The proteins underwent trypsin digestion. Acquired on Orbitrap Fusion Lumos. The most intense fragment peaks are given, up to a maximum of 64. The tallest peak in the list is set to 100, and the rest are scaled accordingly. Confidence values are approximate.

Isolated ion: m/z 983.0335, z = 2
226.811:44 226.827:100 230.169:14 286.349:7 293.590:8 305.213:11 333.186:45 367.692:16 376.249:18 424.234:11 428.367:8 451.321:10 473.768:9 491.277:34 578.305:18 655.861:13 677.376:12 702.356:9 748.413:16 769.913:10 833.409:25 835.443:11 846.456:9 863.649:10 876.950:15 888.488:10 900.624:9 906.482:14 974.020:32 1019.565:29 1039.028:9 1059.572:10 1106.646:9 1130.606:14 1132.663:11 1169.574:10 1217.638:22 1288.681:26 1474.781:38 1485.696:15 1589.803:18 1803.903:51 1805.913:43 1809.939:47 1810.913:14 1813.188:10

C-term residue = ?
The residue is arginine (R).

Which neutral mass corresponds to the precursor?
The value is 1964.052 Da, the product of (m/z − 1.00728) and 2.

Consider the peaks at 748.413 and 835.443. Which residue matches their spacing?
Taking the difference yields 87.030, in agreement with serine (S), residue mass 87.032.

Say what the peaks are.
y3 333.186, y8 833.409, y10 1059.572, y11 1130.606, y12 1217.638, y13 1288.681, y15 1474.781, y16 1589.803, b1 376.249, b2 491.277, b3 578.305, b4 677.376, b5 748.413, b6 835.443, b7 906.482, b8 1019.565, p-H2O²⁺ 974.020, whole tag 305.213

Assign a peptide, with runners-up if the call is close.
[TMTpro]-ADSVASALITQGVDASR
P(correct): 0.99
Other contenders: none

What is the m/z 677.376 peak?
The signal at m/z 677.376 corresponds to b4, namely the first 4 residues (ADSV), charge 1+.

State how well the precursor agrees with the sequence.
Taking 983.0322 as the calculated m/z, the error equals +1.3 ppm.